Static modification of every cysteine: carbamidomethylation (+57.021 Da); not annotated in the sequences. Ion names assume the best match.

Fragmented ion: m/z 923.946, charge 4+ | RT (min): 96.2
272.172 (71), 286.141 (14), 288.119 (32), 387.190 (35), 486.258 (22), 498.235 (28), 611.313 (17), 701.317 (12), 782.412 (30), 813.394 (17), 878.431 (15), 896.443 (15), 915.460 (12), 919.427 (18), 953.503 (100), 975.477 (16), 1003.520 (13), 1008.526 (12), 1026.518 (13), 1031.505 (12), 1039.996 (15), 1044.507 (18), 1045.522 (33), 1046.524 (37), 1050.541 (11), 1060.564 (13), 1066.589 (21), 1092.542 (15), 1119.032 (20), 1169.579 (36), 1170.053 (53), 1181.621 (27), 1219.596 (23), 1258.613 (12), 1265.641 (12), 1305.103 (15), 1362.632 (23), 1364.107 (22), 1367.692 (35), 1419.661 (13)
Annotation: {"286.141": "y4++", "288.119": "b3", "387.190": "b4", "486.258": "b5", "813.394": "y6", "975.477": "y17++", "1031.505": "y18-NH3++", "1039.996": "y18++", "1119.032": "y20++", "1169.579": "y21++", "1305.103": "y24++", "1362.632": "y25++"}
Best match: TGEVVVAAELDGDVTSAELTVNHAEDSAVLEVCHR, 90%
Formula: C154H250N44O59S | Theoretical neutral mass: 3691.7635 Da | Bonds covered: 11 of 34 | From protein: Adhesin domain-containing protein (Esi_0024_0144, D8LJ91) | Location: 183-217

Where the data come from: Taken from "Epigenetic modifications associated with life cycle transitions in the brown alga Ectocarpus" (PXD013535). Sample species: Ectocarpus siliculosus. Sample details: strain: Ec32; material: histones from isolated nuclei; extract: acid-extracted histones, SDS-PAGE gel band, protease digest. Proteins were subjected to digestion with trypsin. The instrument was Q Exactive HF-X, and the fragmentation method was HCD.